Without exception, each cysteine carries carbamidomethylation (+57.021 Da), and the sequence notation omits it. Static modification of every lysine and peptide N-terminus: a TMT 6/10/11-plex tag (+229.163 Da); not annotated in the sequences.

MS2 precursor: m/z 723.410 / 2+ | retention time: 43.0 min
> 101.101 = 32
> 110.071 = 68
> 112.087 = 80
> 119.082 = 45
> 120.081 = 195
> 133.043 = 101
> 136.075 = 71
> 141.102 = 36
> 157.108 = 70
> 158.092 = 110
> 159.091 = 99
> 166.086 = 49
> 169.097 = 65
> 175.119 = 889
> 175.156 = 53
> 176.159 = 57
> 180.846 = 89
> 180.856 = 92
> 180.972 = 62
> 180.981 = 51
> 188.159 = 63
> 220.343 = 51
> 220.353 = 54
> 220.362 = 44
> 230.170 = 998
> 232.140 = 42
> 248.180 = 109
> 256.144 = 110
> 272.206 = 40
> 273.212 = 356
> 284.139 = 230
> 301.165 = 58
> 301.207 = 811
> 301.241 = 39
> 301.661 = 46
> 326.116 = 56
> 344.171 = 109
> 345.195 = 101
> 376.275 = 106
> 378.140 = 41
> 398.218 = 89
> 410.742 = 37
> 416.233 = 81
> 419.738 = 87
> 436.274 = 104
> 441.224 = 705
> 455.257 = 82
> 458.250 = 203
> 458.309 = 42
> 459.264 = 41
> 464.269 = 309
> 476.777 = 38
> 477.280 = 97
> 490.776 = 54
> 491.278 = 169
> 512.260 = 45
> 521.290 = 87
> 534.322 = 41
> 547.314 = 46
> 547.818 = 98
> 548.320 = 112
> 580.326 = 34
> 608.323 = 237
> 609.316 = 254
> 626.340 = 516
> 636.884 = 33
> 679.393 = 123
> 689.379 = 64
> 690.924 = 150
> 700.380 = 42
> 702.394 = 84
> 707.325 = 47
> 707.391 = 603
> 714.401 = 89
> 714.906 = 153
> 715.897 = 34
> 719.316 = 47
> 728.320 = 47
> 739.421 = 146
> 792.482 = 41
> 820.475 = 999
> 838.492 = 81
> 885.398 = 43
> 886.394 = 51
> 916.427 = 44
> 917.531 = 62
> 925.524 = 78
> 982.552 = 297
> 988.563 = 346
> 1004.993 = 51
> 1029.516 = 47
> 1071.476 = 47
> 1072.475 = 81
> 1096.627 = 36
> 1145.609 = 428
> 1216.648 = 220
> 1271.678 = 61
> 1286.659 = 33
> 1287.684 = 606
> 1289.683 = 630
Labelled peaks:
175.119	y1
458.250	y3
626.340	y5
739.421	y6
838.492	y7
925.524	y8
982.552	y9
1145.609	y10
301.207	b1
464.269	b2
521.290	b3
608.323	b4
707.391	b5
820.475	b6
917.531	b7
988.563	b8
157.108	y1-H2O
158.092	y1-NH3
344.171	y2-NH3
441.224	y3-NH3
512.260	y4-NH3
609.316	y5-NH3
689.379	b5-H2O
273.212	a1
436.274	a2
580.326	a4
679.393	a5
792.482	a6
714.401	precursor-H2O^2
141.102	int(PA-CO)
169.097	int(PA)
256.144	int(PW-CO)
284.139	int(PW)
112.087	immonium R-NH3
136.075	immonium Y
159.091	immonium W
230.170	whole tag
714.906	precursor-H2O^2 M+1
Rank 1: AYGSVIPAPWR
Probability: 0.99
Modified residues: only the fixed ones | Molecular formula: C66[13C]4H105N16[15N]O16 | Calculated monoisotopic mass: 1444.8030 Da | Bonds covered: 9 of 10 | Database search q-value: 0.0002 | Neutral mass: 1444.805 Da

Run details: Species sampled: Oceanidesulfovibrio marinus. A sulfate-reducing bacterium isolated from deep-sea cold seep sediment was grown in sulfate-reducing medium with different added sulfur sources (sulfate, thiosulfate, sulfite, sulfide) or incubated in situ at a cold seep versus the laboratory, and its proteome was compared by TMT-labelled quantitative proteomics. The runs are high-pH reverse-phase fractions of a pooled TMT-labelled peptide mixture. Experimental condition: run type: fraction series; strain: CS1; material: cells. Proteins were subjected to digestion with trypsin. Acquisition: HCD on Q Exactive Plus.